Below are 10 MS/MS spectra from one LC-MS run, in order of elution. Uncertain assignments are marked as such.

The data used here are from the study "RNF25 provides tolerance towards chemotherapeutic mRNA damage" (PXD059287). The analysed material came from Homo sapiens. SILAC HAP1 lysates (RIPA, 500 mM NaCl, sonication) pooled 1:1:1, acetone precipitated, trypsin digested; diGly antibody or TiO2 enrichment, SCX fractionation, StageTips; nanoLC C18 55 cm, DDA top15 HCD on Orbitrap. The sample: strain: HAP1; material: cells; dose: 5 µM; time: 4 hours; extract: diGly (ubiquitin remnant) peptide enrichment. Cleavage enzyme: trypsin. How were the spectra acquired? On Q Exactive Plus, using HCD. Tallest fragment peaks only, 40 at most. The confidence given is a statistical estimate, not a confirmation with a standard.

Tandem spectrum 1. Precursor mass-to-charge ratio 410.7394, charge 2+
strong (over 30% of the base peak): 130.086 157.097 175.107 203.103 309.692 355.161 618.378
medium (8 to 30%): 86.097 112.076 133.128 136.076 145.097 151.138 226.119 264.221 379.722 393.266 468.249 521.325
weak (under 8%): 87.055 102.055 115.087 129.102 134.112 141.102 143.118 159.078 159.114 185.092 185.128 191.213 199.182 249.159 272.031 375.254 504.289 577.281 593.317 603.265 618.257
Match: TTPQELK[Label:2H(4)]
Chance of being right: 80%
Next best: TTPQEIK[Label:2H(4)] (prob. 20%)
Leucine and isoleucine cannot be told apart here.
Assignments for the first candidate:
y5+: 618.378
a2+: 175.107
y5++: 309.692
b2+: 203.103
internal PQE: 355.161
imm L/I: 86.097
internal PQ: 226.119
internal PQEL: 468.249
y1-H2O+: 133.128
y4+: 521.325
y1+: 151.138
y2+: 264.221
y3+: 393.266
y3-H2O+: 375.254
imm E: 102.055
b2-H2O+: 185.092
y1-NH3+: 134.112

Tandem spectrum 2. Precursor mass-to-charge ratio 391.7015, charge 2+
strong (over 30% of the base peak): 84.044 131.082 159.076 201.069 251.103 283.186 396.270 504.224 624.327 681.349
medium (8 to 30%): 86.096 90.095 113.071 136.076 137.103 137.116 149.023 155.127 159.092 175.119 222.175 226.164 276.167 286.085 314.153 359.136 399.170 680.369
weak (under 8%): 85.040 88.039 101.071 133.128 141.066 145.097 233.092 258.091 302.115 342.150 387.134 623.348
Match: TGC[+125.0477]IGAK[+8.0142]
Chance of being right: 90%
Assignments:
y6+: 681.349
y3+: 283.186
a2+: 131.082
b2+: 159.076
y5+: 624.327
y4+: 396.270
y1+: 155.127
y1-H2O+: 137.116
y2+: 226.164
internal C[+125.0477]I-CO: 314.153
imm L/I: 86.096
internal GC[+125.0477]I: 399.170
internal GC[+125.0477]: 286.085
a3+: 359.136
internal GC[+125.0477]-CO: 258.091
b3+: 387.134
b2-H2O+: 141.066
internal C[+125.0477]I: 342.150

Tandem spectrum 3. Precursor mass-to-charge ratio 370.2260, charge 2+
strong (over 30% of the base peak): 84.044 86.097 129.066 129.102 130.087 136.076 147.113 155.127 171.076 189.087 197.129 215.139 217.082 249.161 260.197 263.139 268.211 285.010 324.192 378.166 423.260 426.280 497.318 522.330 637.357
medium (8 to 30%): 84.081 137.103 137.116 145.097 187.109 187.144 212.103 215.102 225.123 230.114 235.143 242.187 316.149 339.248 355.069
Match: ELASALK[Label:13C(6)15N(2)]
Chance of being right: 95%
Assignments:
y5+: 497.318
imm L/I: 86.097
imm E-H2O: 84.044
y4+: 426.280
y1+: 155.127
a2+: 215.139
y2+: 268.211
y5++: 249.161
y3+: 339.248
internal ASA-H2O: 212.103
y1-H2O+: 137.116
b2-H2O+: 225.123
internal ASA: 230.114

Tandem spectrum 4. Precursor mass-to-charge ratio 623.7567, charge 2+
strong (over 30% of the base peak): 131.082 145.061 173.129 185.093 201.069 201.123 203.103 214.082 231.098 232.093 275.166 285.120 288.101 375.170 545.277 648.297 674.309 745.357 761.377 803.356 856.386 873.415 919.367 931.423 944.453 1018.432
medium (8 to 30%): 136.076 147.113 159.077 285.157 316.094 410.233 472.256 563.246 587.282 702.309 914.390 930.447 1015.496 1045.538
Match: SC[+125.0477]QTDDTWR[+10.0083]
Chance of being right: 90%
Assignments:
y6+: 803.356
a2+: 288.101
y7+: 931.423
y7-NH3+: 914.390
y3+: 472.256
y5+: 702.309
y4+: 587.282
b2+: 316.094

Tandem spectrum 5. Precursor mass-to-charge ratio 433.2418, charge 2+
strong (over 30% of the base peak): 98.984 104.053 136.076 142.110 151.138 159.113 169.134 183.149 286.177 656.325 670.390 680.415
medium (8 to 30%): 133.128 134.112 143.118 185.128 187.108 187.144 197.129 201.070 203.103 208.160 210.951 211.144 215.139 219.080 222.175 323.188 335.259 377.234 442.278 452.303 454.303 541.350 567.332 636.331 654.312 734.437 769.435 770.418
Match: MDVANLAK[Label:2H(4)]
Chance of being right: 80%
Assignments:
y1+: 151.138
imm M: 104.053
y1-H2O+: 133.128
y2+: 222.175
y3+: 335.259
y7+: 734.437
a2+: 219.080
y1-NH3+: 134.112

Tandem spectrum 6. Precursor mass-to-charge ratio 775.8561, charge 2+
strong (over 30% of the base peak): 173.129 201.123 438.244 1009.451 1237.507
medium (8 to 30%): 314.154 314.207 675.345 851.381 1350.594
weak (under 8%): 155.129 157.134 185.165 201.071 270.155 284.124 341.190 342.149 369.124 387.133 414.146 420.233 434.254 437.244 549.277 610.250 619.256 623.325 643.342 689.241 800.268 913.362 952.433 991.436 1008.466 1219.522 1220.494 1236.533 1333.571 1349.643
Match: TVLC[+125.0477]GTC[+125.0477]GQPADK[+8.0142]
Chance of being right: 90%
Assignments:
a2+: 173.129
b2+: 201.123
y4+: 438.244
y10+: 1237.507
y9+: 1009.451
y11+: 1350.594
internal LC[+125.0477]-CO: 314.154
y7+: 851.381
b3+: 314.207
y6+: 623.325
y8+: 952.433
y2+: 270.155
internal PAD: 284.124
internal LC[+125.0477]: 342.149
y4-H2O+: 420.233
internal C[+125.0477]GT: 387.133
y10-H2O++: 610.250
y10++: 619.256
y9-H2O+: 991.436
y5-NH3+: 549.277
internal C[+125.0477]GT-H2O: 369.124
y1+: 155.129
internal C[+125.0477]GQ: 414.146
y3+: 341.190
y10-NH3+: 1220.494
y11-NH3+: 1333.571

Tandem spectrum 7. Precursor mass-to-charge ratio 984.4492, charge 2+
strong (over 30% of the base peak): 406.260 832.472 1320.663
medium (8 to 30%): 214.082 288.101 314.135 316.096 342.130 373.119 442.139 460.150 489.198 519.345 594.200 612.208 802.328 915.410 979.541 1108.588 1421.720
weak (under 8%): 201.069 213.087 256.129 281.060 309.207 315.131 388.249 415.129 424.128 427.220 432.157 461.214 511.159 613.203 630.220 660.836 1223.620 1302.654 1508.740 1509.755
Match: SC[+125.0477]GSSTPDEFPTDIPGTK[+4.0251]
Chance of being right: 90%
Assignments:
y4+: 406.260
y12+: 1320.663
y8+: 832.472
b2+: 316.096
y5+: 519.345
b3+: 373.119
y9+: 979.541
a2+: 288.101
internal PDEF: 489.198
b4+: 460.150
b4-H2O+: 442.139
internal PDE: 342.130
y10+: 1108.588
internal TPD: 314.135
y13+: 1421.720
b6-H2O+: 630.220
internal PTDI: 427.220
y12++: 660.836
y4-H2O+: 388.249
y14+ iso1: 1509.755
internal PD: 213.087
y14+: 1508.740
y3+: 309.207
y11+: 1223.620
y12-H2O+: 1302.654
a4+: 432.157
internal PGT: 256.129

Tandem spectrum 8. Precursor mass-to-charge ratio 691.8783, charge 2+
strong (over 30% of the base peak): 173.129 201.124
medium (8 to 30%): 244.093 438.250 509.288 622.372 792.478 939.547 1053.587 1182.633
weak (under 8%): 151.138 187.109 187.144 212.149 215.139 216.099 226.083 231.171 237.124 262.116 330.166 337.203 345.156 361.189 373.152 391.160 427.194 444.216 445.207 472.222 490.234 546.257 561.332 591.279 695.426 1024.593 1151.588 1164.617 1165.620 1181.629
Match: TVENFVALATGEK[Label:2H(4)]
Chance of being right: 99%
Assignments:
a2+: 173.129
b2+: 201.124
y8+: 792.478
y11+: 1182.633
y5+: 509.288
y4+: 438.250
y9+: 939.547
internal EN: 244.093
y10+: 1053.587
y6+: 622.372
y3+: 337.203
internal EN-H2O: 226.083
internal ENF: 391.160
b3+: 330.166
y11-H2O+ iso1: 1165.620
y11-H2O+: 1164.617
y1+: 151.138
b5+: 591.279
internal ENF-H2O: 373.152
internal EN-CO: 216.099
internal NFV: 361.189
internal VENF: 490.234

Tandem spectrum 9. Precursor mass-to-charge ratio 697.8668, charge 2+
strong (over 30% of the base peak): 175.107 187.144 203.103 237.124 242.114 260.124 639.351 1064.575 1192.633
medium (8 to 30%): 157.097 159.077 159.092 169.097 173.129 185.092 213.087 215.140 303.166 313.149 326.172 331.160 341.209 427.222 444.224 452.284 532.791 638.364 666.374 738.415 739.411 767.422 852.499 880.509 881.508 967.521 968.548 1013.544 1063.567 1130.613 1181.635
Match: TTGAPDITWGMLK[Label:2H(4)]
Chance of being right: 99%
Assignments:
y9+: 1064.575
b3-H2O+: 242.114
b3+: 260.124
a2+: 175.107
b2+: 203.103
y11+: 1192.633
internal IT-CO: 187.144
y9++: 532.791
b2-H2O+: 185.092
y6+: 739.411
internal PD: 213.087
y5+: 638.364
y7+: 852.499
internal PDI: 326.172
b4+: 331.160
a4+: 303.166
y4+: 452.284
y8+: 967.521
internal TG: 159.077
imm W: 159.092
internal AP: 169.097
b4-H2O+: 313.149
internal PDIT: 427.222
internal IT: 215.140

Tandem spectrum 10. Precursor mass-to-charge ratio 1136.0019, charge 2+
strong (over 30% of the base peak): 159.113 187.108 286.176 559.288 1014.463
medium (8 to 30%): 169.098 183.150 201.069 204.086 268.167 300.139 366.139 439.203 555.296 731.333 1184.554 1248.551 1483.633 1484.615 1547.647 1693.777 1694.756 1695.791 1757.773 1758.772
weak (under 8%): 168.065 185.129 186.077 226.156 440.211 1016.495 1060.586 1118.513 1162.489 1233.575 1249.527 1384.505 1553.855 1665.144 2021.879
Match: SVVC[+125.0477]PIC[+125.0477]ASM[+15.9949]PWGDPNYR[+10.0083]
Chance of being right: 90%
Assignments:
y4+: 559.288
y8+: 1014.463
b2+: 187.108
b3+: 286.176
a2+: 159.113
y14-CH4SO+: 1693.777
y14+ iso1: 1758.772
internal C[+125.0477]PI: 439.203
b2-H2O+: 169.098
y14+: 1757.773
y12-CH4SO+: 1483.633
y12+: 1547.647
y6+: 731.333
b3-H2O+: 268.167
y10+: 1248.551
y1+: 185.129